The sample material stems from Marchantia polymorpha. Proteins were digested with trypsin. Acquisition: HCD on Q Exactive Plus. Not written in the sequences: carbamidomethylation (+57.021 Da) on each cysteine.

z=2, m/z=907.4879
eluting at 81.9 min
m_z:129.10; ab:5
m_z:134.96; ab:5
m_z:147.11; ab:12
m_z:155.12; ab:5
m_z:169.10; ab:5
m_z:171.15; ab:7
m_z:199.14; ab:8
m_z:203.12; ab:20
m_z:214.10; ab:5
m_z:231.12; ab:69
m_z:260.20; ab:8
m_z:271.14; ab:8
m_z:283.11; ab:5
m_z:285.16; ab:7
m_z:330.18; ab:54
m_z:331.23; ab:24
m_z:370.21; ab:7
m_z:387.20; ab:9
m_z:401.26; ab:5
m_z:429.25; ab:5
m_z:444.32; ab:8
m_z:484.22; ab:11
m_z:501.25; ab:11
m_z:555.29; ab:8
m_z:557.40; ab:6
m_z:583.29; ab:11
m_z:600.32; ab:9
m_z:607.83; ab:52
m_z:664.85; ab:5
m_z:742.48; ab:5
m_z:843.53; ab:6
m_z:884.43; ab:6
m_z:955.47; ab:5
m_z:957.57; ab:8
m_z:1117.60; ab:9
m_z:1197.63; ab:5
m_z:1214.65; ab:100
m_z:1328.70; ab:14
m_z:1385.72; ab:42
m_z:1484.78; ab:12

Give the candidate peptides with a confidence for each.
{"VMVVGNPCNTNALIALK": "99%"}

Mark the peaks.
{"147.11": "y1", "260.20": "y2", "331.23": "y3", "444.32": "y4", "557.40": "y5", "742.48": "y7", "843.53": "y8", "957.57": "y9", "1117.60": "y10", "1214.65": "y11", "607.83": "y11++", "1328.70": "y12", "664.85": "y12++", "1385.72": "y13", "1484.78": "y14", "231.12": "b2", "330.18": "b3", "429.25": "b4", "600.32": "b6", "129.10": "y1-H2O", "1197.63": "y11-NH3", "583.29": "b6-NH3", "203.12": "a2", "401.26": "a4", "171.15": "VV-CO internal", "199.14": "VV internal", "271.14": "VGN internal", "370.21": "VVGN internal", "387.20": "MVVG internal"}

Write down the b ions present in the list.
b2, b3, b4 and b6.

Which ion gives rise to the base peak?
Ion: y11. m/z: 1214.65. Corresponds to the last 11 residues (PCNTNALIALK), charge 1+.

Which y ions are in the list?
y1, y2, y3, y4, y5, y7, y8, y9, y10, y11, y12, y13 and y14.

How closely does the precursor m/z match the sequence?
Computed m/z 907.4868, giving +1.2 ppm error.